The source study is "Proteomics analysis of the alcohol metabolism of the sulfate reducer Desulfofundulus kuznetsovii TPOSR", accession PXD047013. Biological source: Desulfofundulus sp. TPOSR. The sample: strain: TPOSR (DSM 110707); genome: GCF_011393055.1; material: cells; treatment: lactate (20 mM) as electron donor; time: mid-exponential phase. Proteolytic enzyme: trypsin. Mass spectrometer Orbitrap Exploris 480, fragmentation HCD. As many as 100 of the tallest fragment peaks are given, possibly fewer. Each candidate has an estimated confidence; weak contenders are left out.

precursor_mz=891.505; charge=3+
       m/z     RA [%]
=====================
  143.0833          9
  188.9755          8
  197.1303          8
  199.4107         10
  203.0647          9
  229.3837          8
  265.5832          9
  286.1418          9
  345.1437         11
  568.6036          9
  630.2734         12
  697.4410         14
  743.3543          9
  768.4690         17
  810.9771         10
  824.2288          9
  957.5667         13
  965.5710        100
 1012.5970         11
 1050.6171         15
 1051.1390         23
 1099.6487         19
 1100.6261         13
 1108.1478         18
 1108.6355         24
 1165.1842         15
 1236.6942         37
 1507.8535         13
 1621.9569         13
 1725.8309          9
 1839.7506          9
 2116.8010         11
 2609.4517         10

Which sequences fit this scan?
AADSLDGIPVIIASLHSMIAPAAAVIR
Reliability: 99%
Alternatives: -

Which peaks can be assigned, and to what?
- 697.44: y7
- 768.47: y8 +A
- 1012.60: y10 +MI
- 1099.65: y11 +S
- 1507.85: y15
- 810.98: y16 2+ +I
- 965.57: y19 2+ +PVI
- 1050.62: y21 2+ +GI
- 1108.15: y22 2+ +D
- 143.08: b2 +AA
- 345.14: b4 +DS
- 630.27: b7 +LDG
- 743.35: b8 +I
- 1236.69: b13
- 197.13: internal PV
- 286.14: internal LDG